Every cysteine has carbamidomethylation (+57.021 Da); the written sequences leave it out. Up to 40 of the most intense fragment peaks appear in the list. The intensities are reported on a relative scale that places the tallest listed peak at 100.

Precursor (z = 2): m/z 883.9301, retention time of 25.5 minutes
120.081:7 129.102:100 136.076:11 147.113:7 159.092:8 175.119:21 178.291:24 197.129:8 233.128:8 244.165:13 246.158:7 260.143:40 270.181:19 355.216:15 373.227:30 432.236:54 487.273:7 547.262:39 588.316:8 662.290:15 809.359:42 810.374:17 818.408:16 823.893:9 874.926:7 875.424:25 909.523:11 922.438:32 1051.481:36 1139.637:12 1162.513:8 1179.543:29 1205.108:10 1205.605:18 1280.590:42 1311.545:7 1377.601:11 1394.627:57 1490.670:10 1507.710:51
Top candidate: MKLNTQEIFDDWAR
Confidence: 99%
Modifications: none; Precursor error: -0.1 ppm; Bonds covered: 13 of 13; Protein match: Cytoplasmic dynein 1 heavy chain 1 (Dync1h1, Q9JHU4); Taxon: Mus musculus; Measured neutral mass: 1765.846 Da; Order not shown by the fragments: none
Interpreted peaks: 175.119 [y1], 246.158 [y2], 432.236 [y3], 547.262 [y4], 662.290 [y5], 809.359 [y6], 922.438 [y7], 1051.481 [y8], 1179.543 [y9], 1280.590 [y10], 1394.627 [y11], 1507.710 [y12], 818.408 [y13++], 260.143 [b2], 373.227 [b3], 487.273 [b4], 588.316 [b5], 1162.513 [y9-NH3], 1377.601 [y11-NH3], 355.216 [b3-H2O], 874.926 [prec-H2O++], 875.424 [prec-NH3++], 120.081 [immonium F], 159.092 [immonium W]

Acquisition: In terms of species, the sample is from Mus musculus. The study asks how the NMD endonuclease SMG6 acts in male germ cells and whether it links to the chromatoid body and the piRNA pathway. Testis lysates from adult mice were immunoprecipitated with anti-SMG6, anti-SMG7 or rabbit IgG control, and the bound proteins were identified by mass spectrometry. Experimental condition: material: chromatoid body from testis; genotype: control (Smg6 floxed, Ngn3-Cre negative); extract: DDX4 immunoprecipitation (chromatoid body isolation). The proteins underwent trypsin digestion. The fragmentation method was HCD, and the measurements were made on LTQ Orbitrap Elite.